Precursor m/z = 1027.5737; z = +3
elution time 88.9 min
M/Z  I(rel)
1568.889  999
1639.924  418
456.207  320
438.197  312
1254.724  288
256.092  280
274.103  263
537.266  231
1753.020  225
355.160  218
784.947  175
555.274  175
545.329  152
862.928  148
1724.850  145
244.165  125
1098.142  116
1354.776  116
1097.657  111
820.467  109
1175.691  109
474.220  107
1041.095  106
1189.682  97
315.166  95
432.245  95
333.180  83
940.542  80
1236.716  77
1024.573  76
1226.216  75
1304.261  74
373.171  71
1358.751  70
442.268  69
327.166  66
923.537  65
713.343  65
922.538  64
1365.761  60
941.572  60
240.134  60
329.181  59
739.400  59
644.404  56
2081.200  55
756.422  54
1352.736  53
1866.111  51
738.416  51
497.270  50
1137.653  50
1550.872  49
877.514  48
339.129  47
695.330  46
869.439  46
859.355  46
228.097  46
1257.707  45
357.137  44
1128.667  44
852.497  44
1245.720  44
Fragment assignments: 333.180: y3+ +EGK, 432.245: y4+ +V, 545.329: y5+ +L, 644.404: y6+ +V, 1128.667: y10+, 1257.707: y11+ +E, 1358.751: y12+ +T, 1568.889: y14+ +PL, 784.947: y14++, 1639.924: y15+ +A, 820.467: y15++, 1753.020: y16+ +L, 1866.111: y17+ +L, 2081.200: y19+ +TN, 1041.095: y19++, 1097.657: y20++ +I, 1175.691: y22++ +GV, 1226.216: y23++ +T, 1254.724: y24++ +G, 1304.261: y25++ +V, 1354.776: y26++ +T, 274.103: b3+ +DGT, 373.171: b4+ +V, 474.220: b5+ +T, 315.166: y3-H2O+, 1550.872: y14-H2O+, 1245.720: y24-H2O++, 256.092: b3-H2O+, 355.160: b4-H2O+, 456.207: b5-H2O+, 555.274: b6-H2O+, 713.343: b8-H2O+, 869.439: b10-H2O+, 1365.761: b27-H2O++, 329.181: internal ITN, 442.268: internal ITNL
Rank 1: DGTVTVGTGVITNLLAPLTENEKLVLVEGK - 99%
Modifications: none; Calculated monoisotopic mass: 3079.7016 Da; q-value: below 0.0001

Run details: The origin of the sample is Nasonia vitripennis. Proteins were digested with trypsin. Mass spectrometer used: Q Exactive HF.